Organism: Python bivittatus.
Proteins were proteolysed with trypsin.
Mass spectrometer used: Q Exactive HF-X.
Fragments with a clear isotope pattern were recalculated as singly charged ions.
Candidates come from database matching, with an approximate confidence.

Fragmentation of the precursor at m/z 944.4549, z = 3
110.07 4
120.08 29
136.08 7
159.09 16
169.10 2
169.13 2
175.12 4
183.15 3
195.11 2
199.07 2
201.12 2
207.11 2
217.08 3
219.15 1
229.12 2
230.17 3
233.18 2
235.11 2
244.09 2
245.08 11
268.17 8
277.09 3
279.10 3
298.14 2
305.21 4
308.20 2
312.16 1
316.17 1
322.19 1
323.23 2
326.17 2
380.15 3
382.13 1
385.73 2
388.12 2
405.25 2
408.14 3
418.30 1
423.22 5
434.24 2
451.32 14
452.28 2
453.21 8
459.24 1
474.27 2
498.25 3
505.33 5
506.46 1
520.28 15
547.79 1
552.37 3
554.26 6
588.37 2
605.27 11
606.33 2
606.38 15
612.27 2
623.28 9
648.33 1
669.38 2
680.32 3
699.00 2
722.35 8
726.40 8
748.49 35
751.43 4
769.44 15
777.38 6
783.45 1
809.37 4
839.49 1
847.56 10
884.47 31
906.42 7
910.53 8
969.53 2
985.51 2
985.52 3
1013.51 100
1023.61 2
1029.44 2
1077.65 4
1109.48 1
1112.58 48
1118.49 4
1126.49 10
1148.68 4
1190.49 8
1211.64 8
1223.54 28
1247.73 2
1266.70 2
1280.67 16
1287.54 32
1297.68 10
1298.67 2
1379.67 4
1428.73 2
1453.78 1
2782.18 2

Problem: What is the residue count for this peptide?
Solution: It contains 22 residues.

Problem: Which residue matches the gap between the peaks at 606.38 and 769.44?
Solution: The residue matching the gap of 163.06 is tyrosine (Y), residue mass 163.06.

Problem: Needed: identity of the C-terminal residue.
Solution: Serine (S).

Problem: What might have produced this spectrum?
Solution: (tmtpro)-SLTYDEVVSFVPPPLDQEEM(ox)ES
Confidence: 0.99
Alternative assignments: none

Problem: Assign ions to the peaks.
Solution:
| m/z | ion |
|---|---|
| 1013.51 | b6 |
| 1112.58 | b7 |
| 1287.54 | y11 |
| 884.47 | b5 |
| 120.08 | imm. F |
| 1223.54 | y11-64 |
| 1280.67 | b9-18 |
| 520.28 | internal-PPPLD |
| 606.38 | b3 |
| 769.44 | b4 |
| 245.08 | internal-DE |
| 1126.49 | y10-64 |
| 1190.49 | y10 |
| 1211.64 | b8 |
| 136.08 | imm. Y |
| 423.22 | internal-PPLD |
| 505.33 | b2 |
| 751.43 | b4-18 |
| 305.21 | intact tag |
| 279.10 | internal-YD |
| 408.14 | internal-YDE |
| 217.08 | y2-18 |
| 680.32 | internal-PPLDQE |
| 277.09 | internal-EM(ox) |
| 985.52 | a6 |
| 380.15 | internal-TYD |
| 195.11 | internal-PP |
| 235.11 | internal-SF |
| 207.11 | internal-SF-28 |
| 1029.44 | y9-64 |
| 405.25 | internal-PPPL |
| 326.17 | internal-PLD |
| 229.12 | internal-EV |
| 588.37 | b3-18 |
| 1298.67 | b9 |
| 244.09 | internal-DQ |
| 308.20 | internal-PPL |
| 201.12 | internal-EV-28 |
| 648.33 | internal-PPPLDQ |
| 382.13 | y3 |

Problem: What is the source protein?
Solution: mitogen-activated protein kinase (MAPK14, A0A9F2NVZ8), residues 339 to 360.

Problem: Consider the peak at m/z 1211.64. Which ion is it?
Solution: What appears at m/z 1211.64 is b8, namely the first 8 residues (SLTYDEVV), charge 1+.